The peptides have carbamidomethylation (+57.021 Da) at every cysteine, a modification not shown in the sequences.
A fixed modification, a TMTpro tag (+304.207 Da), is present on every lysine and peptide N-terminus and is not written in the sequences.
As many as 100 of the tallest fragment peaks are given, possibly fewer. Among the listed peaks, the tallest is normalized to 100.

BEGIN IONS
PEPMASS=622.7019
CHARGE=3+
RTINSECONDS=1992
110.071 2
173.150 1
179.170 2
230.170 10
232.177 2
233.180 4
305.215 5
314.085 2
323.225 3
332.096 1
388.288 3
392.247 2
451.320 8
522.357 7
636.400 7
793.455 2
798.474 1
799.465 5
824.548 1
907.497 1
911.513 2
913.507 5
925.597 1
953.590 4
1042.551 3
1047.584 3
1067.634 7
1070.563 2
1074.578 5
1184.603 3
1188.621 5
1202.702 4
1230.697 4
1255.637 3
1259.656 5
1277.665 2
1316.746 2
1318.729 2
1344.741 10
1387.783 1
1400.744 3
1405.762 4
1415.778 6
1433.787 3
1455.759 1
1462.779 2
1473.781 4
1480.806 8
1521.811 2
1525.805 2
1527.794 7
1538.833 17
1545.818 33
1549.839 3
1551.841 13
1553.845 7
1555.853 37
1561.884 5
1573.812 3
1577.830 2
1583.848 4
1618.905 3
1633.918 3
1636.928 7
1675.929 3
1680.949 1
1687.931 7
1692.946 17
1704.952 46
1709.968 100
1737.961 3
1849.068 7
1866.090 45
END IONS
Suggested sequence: SKENYNAK (prob. 90%)
Modified residues: only the fixed ones | Formula: C64[13C]21H139N15[15N]6O24 | Explained intensity: 23% | Backbone bonds with an ion: 7 of 7 | Neutral mass: 1865.084 Da
Peaks accounted for: 1866.090 p+, 1344.741 b6+, 451.320 y1+, 1067.634 b4+, 636.400 y3+, 522.357 y2+, 1415.778 b7+, 913.507 y5+, 799.465 y4+, 305.215 tag ion, 1230.697 b5+, 953.590 b3+, 1202.702 a5+, 1042.551 y6+, 392.247 b1+, 1316.746 a6+, 824.548 b2+, 925.597 a3+, 1387.783 a7+

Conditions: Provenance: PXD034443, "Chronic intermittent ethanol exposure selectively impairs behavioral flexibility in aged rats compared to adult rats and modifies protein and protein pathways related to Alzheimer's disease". Source species: Rattus norvegicus. Sample details: material: hippocampus; time: young adult (8 weeks old at start); tmt mix: ethanol gavage and water gavage rats; fraction: 10. Proteolysis was carried out with trypsin. Tandem mass spectra were obtained on Q Exactive HF.